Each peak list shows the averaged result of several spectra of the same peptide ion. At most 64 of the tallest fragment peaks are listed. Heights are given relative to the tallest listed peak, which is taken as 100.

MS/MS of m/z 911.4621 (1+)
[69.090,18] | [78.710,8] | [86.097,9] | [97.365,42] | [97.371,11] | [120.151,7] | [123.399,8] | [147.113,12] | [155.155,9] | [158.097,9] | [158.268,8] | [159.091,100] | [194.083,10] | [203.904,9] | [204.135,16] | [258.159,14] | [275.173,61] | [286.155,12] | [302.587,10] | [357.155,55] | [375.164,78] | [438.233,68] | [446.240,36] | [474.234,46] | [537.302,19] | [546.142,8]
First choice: TSWVYAGK [99%]
Chemical formula: C43H62N10O12 | Calculated mass: 910.4549 Da | Explained intensity: 68% | Protein: dTDP-4-dehydrorhamnose reductase (rfbD, P37760) | Position in protein: 151-158
Labelled peaks: y1 at 147.113 | imm W at 159.091 | y2 at 204.135 | internal-WV-CO at 258.159 | y3 at 275.173 | internal-WV at 286.155 | b3 at 375.164 | y4 at 438.233 | a4 at 446.240 | b4 at 474.234 | y5 at 537.302

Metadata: The sample was prepared from Escherichia coli. The peptide ions were fragmented by HCD.